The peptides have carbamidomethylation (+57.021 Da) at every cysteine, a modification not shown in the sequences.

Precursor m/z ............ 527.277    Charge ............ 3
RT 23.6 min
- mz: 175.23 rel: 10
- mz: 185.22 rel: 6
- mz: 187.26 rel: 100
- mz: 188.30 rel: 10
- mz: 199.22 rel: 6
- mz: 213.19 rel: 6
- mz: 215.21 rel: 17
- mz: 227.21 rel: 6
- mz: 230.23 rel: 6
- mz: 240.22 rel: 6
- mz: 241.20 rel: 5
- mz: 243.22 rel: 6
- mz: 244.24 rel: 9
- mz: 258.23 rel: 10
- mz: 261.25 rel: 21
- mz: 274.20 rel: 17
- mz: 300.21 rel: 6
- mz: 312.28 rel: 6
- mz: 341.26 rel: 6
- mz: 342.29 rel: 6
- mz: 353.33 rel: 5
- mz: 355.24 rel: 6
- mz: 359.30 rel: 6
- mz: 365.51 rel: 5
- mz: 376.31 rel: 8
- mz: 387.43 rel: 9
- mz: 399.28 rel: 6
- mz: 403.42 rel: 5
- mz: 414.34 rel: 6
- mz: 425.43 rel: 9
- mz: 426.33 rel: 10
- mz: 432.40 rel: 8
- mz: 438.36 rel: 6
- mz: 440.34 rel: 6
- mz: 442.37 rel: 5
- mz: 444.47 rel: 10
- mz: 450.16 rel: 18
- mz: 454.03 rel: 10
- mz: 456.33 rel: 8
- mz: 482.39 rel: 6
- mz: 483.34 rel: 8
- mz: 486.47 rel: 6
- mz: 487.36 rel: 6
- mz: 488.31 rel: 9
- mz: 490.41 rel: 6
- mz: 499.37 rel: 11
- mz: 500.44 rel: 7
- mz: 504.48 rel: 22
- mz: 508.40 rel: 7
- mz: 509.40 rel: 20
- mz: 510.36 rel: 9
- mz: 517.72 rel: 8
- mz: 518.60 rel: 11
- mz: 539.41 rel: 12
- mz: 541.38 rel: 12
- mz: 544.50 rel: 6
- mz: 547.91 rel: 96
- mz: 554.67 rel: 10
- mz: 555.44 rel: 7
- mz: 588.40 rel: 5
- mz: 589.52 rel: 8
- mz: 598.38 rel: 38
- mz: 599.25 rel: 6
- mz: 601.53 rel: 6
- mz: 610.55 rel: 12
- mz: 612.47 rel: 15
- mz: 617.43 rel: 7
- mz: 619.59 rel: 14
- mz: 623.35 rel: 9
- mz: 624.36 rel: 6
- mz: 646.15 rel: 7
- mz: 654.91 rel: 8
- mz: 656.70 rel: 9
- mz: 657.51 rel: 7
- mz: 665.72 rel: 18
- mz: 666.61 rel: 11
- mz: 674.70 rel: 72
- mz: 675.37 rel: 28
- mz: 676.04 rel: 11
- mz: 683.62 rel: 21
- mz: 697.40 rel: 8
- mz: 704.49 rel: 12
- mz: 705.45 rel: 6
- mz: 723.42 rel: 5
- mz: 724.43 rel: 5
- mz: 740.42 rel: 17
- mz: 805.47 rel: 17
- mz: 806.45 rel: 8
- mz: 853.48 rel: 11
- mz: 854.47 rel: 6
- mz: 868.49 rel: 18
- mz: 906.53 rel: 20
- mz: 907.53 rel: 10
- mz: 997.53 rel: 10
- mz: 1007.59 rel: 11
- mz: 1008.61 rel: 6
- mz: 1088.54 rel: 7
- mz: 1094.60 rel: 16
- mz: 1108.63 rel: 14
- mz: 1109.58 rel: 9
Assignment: TIQETTTTSIKDNK
Estimated confidence: very high
Modified residues: none
Bonds covered: 10 of 13
What each peak is:
a2: 187.26
b2: 215.21
y2-H2O: 243.22
y2-NH3: 244.24
y2: 261.25
y3: 376.31
y7 2+: 403.42
y8 2+: 454.03
b9 2+: 482.39
y9 2+ or y4: 504.48
y11-H2O 2+: 610.55
y5: 617.43
y11 2+: 619.59
y12-H2O 2+: 674.70
y12 2+: 683.62
y6: 704.49
y6 isotope: 705.45
y7: 805.47
y7 isotope: 806.45
y8: 906.53
y8 isotope: 907.53
y9: 1007.59
y9 isotope: 1008.61
y10: 1108.63
y10 isotope: 1109.58

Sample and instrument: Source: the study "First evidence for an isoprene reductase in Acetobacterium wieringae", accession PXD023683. The sample: organism: enrichment culture (Acetobacterium wieringae and Comamonas sp.); material: cells; medium: H2/bicarbonate minimal medium; treatment: isoprene; time: 10 days. The proteins underwent trypsin digestion. Instrument = Orbitrap Fusion Lumos; fragmentation = HCD. Low-resolution MS/MS; allow 0.5 m/z on fragment masses.